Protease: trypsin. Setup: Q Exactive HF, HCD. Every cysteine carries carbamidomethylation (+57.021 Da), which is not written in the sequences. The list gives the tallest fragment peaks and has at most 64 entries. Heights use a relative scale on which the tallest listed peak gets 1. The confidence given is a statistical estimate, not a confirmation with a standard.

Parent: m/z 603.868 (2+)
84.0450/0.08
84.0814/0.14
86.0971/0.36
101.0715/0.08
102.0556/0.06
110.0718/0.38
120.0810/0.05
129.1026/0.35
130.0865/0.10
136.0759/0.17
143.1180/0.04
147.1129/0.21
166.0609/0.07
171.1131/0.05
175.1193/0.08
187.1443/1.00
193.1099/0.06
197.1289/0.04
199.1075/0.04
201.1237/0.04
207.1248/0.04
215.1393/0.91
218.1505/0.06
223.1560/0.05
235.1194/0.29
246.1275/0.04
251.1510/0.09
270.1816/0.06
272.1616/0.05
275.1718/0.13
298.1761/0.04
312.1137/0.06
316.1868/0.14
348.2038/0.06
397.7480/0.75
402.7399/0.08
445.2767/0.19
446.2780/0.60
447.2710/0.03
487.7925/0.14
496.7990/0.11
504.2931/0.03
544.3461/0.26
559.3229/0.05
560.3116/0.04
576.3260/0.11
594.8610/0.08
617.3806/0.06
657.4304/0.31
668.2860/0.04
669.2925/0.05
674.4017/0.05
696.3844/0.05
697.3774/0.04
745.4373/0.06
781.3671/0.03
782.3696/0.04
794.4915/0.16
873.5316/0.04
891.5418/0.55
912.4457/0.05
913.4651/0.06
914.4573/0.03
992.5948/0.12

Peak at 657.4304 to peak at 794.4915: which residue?
Gap of 137.0611 observed, consistent with residue mass 137.0589 for histidine (H).

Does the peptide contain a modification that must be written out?
No, none to report.

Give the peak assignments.
  84.0814 immonium K-NH3
  86.0971 immonium L/I
  110.0718 immonium H
  129.1026 y1-H2O
  130.0865 y1-NH3
  143.1180 int GL-CO
  147.1129 y1
  171.1131 int GL
  187.1443 a2
  197.1289 b2-H2O
  199.1075 int TP
  201.1237 y2-NH3
  207.1248 int PH-CO
  215.1393 b2
  218.1505 y2
  223.1560 int HL-CO
  235.1194 int PH
  251.1510 int HL
  270.1816 int LVG
  275.1718 y3
  298.1761 b3-H2O
  316.1868 b3
  348.2038 int PHL
  397.7480 y8(2+)
  445.2767 y5
  446.2780 y9(2+)
  447.2710 int PHLV
  487.7925 y10-H2O(2+)
  496.7990 y10(2+)
  504.2931 int PHLVG
  544.3461 y6
  594.8610 precursor-H2O(2+)
  617.3806 int PHLVGL
  657.4304 y7
  794.4915 y8
  891.5418 y9
  992.5948 y10

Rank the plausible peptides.
TLTPHLVGLGAK (almost certain, 99%)

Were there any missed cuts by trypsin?
None.

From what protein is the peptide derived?
D-isomer specific 2-hydroxyacid dehydrogenase NAD-binding domain-containing protein (BJF96_g5813, A0A2J8D4G8), residues 160 to 171.